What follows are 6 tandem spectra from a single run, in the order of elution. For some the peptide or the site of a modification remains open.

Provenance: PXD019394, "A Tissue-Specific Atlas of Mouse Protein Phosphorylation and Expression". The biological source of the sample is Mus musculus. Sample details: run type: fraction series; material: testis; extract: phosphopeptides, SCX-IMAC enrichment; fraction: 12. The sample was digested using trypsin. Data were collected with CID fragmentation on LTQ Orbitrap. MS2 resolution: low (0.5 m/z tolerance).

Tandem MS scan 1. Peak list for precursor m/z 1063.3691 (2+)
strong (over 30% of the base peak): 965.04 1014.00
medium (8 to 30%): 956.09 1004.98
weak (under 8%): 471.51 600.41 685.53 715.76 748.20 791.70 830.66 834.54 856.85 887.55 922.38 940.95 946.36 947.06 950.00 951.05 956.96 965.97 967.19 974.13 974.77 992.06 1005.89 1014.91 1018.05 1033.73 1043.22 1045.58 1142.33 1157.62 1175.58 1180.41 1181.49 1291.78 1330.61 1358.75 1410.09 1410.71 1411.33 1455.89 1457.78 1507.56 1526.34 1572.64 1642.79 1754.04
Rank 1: KQES[+79.9663]S[+79.9663]DDDDDDDEAPKR selected as M+1 (0.80)
What each peak is:
  600.41 y5
  830.66 y7
  1014.00 p-H3PO4++
  1157.62 y10-H2O
  1175.58 y10
  1180.41 b9
  1181.49 b9 iso1

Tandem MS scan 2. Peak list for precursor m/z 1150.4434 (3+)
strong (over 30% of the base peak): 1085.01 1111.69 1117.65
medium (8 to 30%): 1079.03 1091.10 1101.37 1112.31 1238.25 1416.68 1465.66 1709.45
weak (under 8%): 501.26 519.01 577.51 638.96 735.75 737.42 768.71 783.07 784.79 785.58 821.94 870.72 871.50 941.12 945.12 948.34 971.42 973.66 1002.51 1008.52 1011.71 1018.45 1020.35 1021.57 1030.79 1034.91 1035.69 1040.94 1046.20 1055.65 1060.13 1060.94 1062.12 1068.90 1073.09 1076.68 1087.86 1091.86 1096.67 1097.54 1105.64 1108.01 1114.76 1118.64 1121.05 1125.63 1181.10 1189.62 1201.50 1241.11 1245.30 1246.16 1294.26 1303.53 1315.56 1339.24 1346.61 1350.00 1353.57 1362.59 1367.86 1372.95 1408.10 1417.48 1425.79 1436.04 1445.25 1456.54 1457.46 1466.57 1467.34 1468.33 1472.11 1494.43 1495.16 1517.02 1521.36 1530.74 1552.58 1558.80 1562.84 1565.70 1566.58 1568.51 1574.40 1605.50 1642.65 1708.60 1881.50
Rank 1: SC[+57.0215]AAEPEVEPEAHEGDGDKKGSAEGS[+79.9663]S[+79.9663]DEEGK selected as M+1 (0.50) or SC[+57.0215]AAEPEVEPEAHEGDGDKKGS[+79.9663]AEGS[+79.9663]SDEEGK selected as M+1 (0.25) or SC[+57.0215]AAEPEVEPEAHEGDGDKKGS[+79.9663]AEGSS[+79.9663]DEEGK selected as M+1 (0.20)
Too few site-determining ions to place the modification firmly.
What each peak is (top candidate):
  501.26 b5-H2O
  870.72 y16++
  941.12 b18++
  1021.57 y19++
  1101.37 b31+++
  1117.65 p-H3PO4+++
  1125.63 y21++
  1189.62 y23-H3PO4++
  1238.25 y23++ or y11-NH3
  1241.11 b24++
  1416.68 y27-H3PO4++
  1445.25 b28-H3PO4++
  1465.66 y27++
  1558.80 b29++
  1568.51 y14
  1642.65 y16-H3PO4
  1708.60 b16

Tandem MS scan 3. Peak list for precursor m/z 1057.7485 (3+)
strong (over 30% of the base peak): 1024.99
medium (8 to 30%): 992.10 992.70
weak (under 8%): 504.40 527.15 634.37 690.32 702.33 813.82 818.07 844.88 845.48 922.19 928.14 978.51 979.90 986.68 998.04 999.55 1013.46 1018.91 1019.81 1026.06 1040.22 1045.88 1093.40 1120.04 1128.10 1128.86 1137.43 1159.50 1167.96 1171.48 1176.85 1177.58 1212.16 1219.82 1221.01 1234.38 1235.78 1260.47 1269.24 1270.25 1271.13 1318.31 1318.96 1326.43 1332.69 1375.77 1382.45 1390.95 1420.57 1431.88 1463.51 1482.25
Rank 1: YQEDS[+79.9663]DPERS[+79.9663]DYEEHQLQKEEEAR selected as M+1 (0.80)
What each peak is:
  634.37 y10++
  1024.99 p-H3PO4+++
  1128.10 y18-H3PO4++
  1176.85 y18++
  1318.31 y20++

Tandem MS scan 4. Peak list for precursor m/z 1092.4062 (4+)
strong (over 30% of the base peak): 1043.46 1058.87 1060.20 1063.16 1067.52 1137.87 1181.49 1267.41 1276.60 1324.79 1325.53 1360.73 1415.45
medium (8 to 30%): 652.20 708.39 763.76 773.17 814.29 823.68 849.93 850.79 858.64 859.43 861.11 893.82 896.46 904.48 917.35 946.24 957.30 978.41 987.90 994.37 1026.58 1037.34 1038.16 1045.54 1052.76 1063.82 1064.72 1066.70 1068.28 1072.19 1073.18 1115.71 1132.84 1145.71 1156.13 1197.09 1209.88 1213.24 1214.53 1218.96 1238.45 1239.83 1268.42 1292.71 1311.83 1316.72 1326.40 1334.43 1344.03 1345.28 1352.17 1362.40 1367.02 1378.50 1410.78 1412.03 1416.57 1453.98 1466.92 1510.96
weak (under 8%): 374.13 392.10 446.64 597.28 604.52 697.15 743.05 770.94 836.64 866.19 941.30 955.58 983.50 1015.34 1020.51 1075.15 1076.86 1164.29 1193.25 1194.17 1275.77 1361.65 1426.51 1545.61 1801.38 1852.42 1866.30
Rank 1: DLHDDDEDEEMAETADGDSMNVEESS[+79.9663]QGSTTS[+79.9663]DHLQHK selected as M+2 (0.10) or DLHDDDEDEEMAETADGDSMNVEES[+79.9663]SQGSTTS[+79.9663]DHLQHK selected as M+2 (0.10) or DLHDDDEDEEMAETADGDSMNVEESSQGS[+79.9663]TTS[+79.9663]DHLQHK selected as M+2 (0.10) or DLHDDDEDEEMAETADGDSMNVEES[+79.9663]SQGS[+79.9663]TTSDHLQHK selected as M+2 (0.10)
Too few site-determining ions to place the modification firmly.
What each peak is (top candidate):
  708.39 b12++
  941.30 y25+++
  1015.34 y17++
  1045.54 y8
  1067.52 p-H3PO4++++
  1137.87 y19++
  1181.49 y20++
  1218.96 y32+++ or y22-H3PO4++
  1267.41 y22++
  1324.79 y23++
  1360.73 y24++
  1415.45 b12
  1416.57 b12 iso1
  1426.51 y26-H3PO4++
  1510.96 y27++
  1852.42 b33++

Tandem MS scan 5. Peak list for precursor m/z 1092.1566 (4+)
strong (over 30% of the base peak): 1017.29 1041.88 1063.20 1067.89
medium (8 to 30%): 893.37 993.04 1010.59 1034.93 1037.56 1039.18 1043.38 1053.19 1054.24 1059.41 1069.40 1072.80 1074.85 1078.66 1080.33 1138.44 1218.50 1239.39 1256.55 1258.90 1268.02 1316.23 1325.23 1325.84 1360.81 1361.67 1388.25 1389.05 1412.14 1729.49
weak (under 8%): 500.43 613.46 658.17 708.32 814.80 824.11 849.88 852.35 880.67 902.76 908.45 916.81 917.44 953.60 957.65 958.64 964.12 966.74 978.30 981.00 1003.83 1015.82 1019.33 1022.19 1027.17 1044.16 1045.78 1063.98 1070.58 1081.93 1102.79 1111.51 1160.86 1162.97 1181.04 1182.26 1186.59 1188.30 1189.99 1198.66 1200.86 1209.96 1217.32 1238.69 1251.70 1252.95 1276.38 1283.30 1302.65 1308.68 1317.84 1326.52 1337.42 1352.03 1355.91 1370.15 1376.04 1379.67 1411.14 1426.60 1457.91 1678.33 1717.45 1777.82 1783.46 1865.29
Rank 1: DLHDDDEDEEMAETADGDSMNVEESSQGS[+79.9663]TTS[+79.9663]DHLQHK selected as M+1 (0.10) or DLHDDDEDEEMAETADGDSMNVEES[+79.9663]SQGSTTS[+79.9663]DHLQHK selected as M+1 (0.10) or DLHDDDEDEEMAETADGDSMNVEESS[+79.9663]QGSTTS[+79.9663]DHLQHK selected as M+1 (0.10) or DLHDDDEDEEMAETADGDSMNVEESSQGSTT[+79.9663]S[+79.9663]DHLQHK selected as M+1 (0.05)
Too few site-determining ions to place the modification firmly.
What each peak is (top candidate):
  852.35 y15-H3PO4++
  1067.89 p-H3PO4++++
  1072.80 y18++
  1111.51 b20++
  1189.99 y21-H3PO4++
  1239.39 y21++
  1316.23 y23-H2O++
  1325.23 y23++
  1326.52 b11-H2O
  1360.81 y24++
  1426.60 y26-H3PO4++

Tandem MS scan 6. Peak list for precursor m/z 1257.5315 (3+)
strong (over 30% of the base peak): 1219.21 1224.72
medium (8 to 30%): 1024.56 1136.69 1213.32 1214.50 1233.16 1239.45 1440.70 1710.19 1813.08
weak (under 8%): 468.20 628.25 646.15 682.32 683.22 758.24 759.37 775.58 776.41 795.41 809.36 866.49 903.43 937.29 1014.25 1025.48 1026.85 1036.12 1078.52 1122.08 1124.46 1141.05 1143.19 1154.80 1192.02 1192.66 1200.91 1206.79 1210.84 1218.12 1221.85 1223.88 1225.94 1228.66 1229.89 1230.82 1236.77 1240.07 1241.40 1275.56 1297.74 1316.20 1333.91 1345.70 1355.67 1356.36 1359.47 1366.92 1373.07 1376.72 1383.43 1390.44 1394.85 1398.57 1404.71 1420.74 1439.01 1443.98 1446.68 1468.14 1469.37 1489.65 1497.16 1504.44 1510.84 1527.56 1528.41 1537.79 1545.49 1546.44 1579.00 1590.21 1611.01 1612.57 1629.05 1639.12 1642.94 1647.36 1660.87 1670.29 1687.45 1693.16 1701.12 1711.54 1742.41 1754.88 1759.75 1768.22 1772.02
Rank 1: NHT[+79.9663]PMVINS[+79.9663]DTDEEEEEEEEEVSAALTLAHLK selected as M+1 (0.40) or NHTPMVINS[+79.9663]DT[+79.9663]DEEEEEEEEEVSAALTLAHLK selected as M+1 (0.40) or NHT[+79.9663]PMVINSDT[+79.9663]DEEEEEEEEEVSAALTLAHLK selected as M+1 (0.10)
Too few site-determining ions to place the modification firmly.
What each peak is (top candidate):
  468.20 y4
  682.32 y6
  795.41 y7
  866.49 y8
  1024.56 y10
  1025.48 y10 iso1
  1078.52 y19++
  1143.19 y20++
  1213.32 y31-H2O+++
  1219.21 y31+++
  1224.72 p-H3PO4+++
  1439.01 b25-H3PO4++
  1759.75 y30++